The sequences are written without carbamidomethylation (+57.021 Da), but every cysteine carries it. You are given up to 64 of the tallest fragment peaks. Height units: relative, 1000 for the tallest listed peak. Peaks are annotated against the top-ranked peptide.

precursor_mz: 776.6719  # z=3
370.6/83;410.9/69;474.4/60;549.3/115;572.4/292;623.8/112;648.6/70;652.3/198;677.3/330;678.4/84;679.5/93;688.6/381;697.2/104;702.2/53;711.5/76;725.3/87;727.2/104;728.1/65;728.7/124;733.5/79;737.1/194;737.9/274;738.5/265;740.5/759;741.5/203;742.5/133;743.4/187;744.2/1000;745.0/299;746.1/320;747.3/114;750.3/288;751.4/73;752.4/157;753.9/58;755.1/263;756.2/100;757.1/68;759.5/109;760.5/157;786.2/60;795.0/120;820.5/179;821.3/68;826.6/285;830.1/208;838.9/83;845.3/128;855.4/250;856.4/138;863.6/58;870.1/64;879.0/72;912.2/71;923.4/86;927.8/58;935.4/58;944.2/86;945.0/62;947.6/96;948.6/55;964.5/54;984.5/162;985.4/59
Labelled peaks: {"572.4": "y5", "740.5": "y7 +PA", "855.4": "y8 +D", "984.5": "y9 +E", "733.5": "y14²⁺", "826.6": "y16²⁺ +SV", "549.3": "b5", "677.3": "b6 +Q", "795.0": "b15²⁺", "688.6": "b14-H3PO4²⁺", "746.1": "b15-H3PO4²⁺", "830.1": "b17-H3PO4²⁺", "623.8": "b13-H3PO4²⁺ or y11-H2O²⁺", "744.2": "p-H3PO4³⁺", "678.4": "b6 iso1", "741.5": "y7 iso1", "856.4": "y8 iso1", "985.4": "y9 iso1"}
Hits:
1. GRS[+79.9663]PAQSVSGGS[+79.9663]LEDPAPVNSR - 45%
2. GRS[+79.9663]PAQSVS[+79.9663]GGSLEDPAPVNSR - 35%
3. GRS[+79.9663]PAQS[+79.9663]VSGGSLEDPAPVNSR - 5%
These differ only in where the modification sits.
Measured neutral mass: 2326.994 Da

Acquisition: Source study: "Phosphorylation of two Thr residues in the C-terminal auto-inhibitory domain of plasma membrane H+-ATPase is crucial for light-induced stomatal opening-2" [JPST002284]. Species: Arabidopsis thaliana. Conditions of this sample: material: guard cell protoplasts; extract: phosphopeptide enrichment (HAMMOC titania). The peptides come from proteins digested with trypsin. The measurements were made on LTQ Orbitrap. MS2 resolution: low (0.5 m/z tolerance).